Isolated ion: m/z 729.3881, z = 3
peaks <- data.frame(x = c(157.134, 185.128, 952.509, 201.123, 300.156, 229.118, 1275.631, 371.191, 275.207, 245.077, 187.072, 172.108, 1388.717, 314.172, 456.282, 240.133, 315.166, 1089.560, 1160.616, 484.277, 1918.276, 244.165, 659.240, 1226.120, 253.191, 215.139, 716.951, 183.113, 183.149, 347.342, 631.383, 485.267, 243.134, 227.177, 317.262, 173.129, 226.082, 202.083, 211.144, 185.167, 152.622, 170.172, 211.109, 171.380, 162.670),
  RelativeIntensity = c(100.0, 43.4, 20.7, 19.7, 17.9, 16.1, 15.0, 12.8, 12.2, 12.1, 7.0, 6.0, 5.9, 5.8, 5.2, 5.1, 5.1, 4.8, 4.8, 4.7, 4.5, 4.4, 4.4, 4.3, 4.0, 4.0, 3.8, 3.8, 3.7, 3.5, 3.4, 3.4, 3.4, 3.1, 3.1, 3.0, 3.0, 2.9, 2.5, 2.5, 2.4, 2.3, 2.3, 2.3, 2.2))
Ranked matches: {"AIEGLLSNLDAHSAYLNEKK": 0.99}
Mods: none; Monoisotopic mass: 2185.1379 Da; Explained intensity: 80%; Cleavages seen: 11 of 19; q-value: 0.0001
Fragment ions:
* 275.207 = y2
* 631.383 = y5
* 952.509 = y8
* 1089.560 = y9
* 1160.616 = y10
* 1275.631 = y11
* 1388.717 = y12
* 185.128 = b2
* 314.172 = b3
* 371.191 = b4
* 484.277 = b5
* 157.134 = a2
* 456.282 = a5
* 173.129 = int. LS-CO
* 183.113 = int. LS-H2O
* 187.072 = int. EG
* 201.123 = int. LS
* 202.083 = int. SN
* 215.139 = int. IE-CO
* 227.177 = int. LL
* 229.118 = int. LD
* 243.134 = int. IE
* 300.156 = int. IEG
* 315.166 = int. LSN

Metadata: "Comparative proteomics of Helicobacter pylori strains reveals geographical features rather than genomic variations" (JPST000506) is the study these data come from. The digest was prepared with trypsin.